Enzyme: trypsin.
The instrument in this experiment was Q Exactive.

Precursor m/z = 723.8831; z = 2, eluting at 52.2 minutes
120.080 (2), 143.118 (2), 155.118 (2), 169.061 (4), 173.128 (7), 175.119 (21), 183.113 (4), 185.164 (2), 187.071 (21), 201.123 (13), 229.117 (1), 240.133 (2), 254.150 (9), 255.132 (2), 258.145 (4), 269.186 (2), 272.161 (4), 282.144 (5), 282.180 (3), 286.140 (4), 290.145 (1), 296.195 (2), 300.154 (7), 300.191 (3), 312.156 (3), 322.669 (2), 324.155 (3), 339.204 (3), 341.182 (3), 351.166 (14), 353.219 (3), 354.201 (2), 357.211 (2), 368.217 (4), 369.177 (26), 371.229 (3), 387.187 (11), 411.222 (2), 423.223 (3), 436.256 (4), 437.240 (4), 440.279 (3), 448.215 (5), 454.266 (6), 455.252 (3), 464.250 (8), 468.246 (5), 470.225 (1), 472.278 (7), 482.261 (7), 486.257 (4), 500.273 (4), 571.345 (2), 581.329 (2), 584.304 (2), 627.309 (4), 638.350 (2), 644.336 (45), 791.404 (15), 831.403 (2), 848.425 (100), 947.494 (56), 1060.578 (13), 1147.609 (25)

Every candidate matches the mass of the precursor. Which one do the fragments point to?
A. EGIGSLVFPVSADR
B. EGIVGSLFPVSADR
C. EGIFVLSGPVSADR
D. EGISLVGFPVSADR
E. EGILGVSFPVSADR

D

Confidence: 99%
Peaks accounted for: y8 = 848.425; y9 = 947.494; y6 = 644.336; b4-H2O = 369.177; y11 = 1147.609; y1 = 175.119; b2 = 187.071; y7 = 791.404; y10 = 1060.578; IS internal = 201.123; b4 = 387.187; b3 = 300.154; IS-CO internal = 173.128; a5 = 472.278; b5-H2O = 482.261; b3-H2O = 282.144; y4 = 448.215; b2-H2O = 169.061; a3 = 272.161; IS-H2O internal = 183.113; GIS internal = 258.145; b5 = 500.273; y6-NH3 = 627.309; SLV-H2O internal = 282.180; GISL internal = 371.229; SLV internal = 300.191; b6-H2O = 581.329; b7-H2O = 638.350; SLVG internal = 357.211; y8-NH3 = 831.403; imm. F = 120.080; GIS-H2O internal = 240.133; PVSAD internal = 470.225; y2 = 290.145